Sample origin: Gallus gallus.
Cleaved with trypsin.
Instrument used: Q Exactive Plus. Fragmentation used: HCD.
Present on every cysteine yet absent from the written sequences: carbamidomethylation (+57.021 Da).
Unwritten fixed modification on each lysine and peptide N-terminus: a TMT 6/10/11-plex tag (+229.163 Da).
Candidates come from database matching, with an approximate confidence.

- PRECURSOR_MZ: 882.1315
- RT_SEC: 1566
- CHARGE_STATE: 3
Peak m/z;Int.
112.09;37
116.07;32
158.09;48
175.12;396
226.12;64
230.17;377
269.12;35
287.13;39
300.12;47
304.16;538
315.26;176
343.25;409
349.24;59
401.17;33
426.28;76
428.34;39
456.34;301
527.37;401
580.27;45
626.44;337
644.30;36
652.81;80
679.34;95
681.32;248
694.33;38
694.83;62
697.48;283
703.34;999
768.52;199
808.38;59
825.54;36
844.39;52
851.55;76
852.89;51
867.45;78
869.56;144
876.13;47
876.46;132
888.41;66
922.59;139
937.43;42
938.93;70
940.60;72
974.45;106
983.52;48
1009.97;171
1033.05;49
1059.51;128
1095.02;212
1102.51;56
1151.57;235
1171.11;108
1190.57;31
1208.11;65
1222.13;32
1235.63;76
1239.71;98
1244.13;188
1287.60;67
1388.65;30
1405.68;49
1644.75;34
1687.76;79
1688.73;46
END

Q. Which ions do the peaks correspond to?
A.
m/z 175.12: y1+ +R
m/z 304.16: y2+ +E
m/z 580.27: y4+ +FE
m/z 679.34: y5+ +V
m/z 808.38: y6+ +E
m/z 937.43: y7+ +E
m/z 652.81: y10++ +PNR
m/z 1405.68: y11+ +T
m/z 703.34: y11++
m/z 852.89: y14++ +PSD
m/z 888.41: y15++ +A
m/z 938.93: y16++ +T
m/z 974.45: y17++ +A
m/z 1009.97: y18++ +A
m/z 1059.51: y19++ +V
m/z 1095.02: y20++ +A
m/z 1151.57: y21++ +L
m/z 343.25: b1+ +L
m/z 456.34: b2+ +L
m/z 527.37: b3+ +A
m/z 626.44: b4+ +V
m/z 697.48: b5+ +A
m/z 768.52: b6+ +A
m/z 869.56: b7+ +T
m/z 940.60: b8+ +A
m/z 1239.71: b11+ +PSD
m/z 983.52: b17++
m/z 1033.05: b18++ +V
m/z 1171.11: b20++ +FE
m/z 1235.63: b21++ +E
m/z 158.09: y1-NH3+
m/z 287.13: y2-NH3+
m/z 1287.60: y10-NH3+
m/z 644.30: y10-NH3++
m/z 1388.65: y11-NH3+
m/z 694.33: y11-H2O++
m/z 694.83: y11-NH3++
m/z 1687.76: y14-NH3+
m/z 844.39: y14-NH3++
m/z 851.55: b7-H2O+
m/z 922.59: b8-H2O+
m/z 315.26: a1+
m/z 428.34: a2+
m/z 876.13: precursor-H2O+++
m/z 876.46: precursor-NH3+++
m/z 300.12: int. PSD
m/z 401.17: int. PSDT
m/z 112.09: Imm-R-NH3
m/z 230.17: tag ion

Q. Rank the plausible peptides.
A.
1. LLAVAATAPSDTPNREEVFEER (0.99)

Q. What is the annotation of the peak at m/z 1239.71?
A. Identity of m/z 1239.71: b11+ - the first 11 residues (LLAVAATAPSD), charge 1+.

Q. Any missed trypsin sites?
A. 1, on the C-terminal side of R15.

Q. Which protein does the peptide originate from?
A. Vinculin (VCL, P12003), residues 608 to 629.

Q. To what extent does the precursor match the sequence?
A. Theory gives m/z 882.1308; the error is then +0.7 ppm.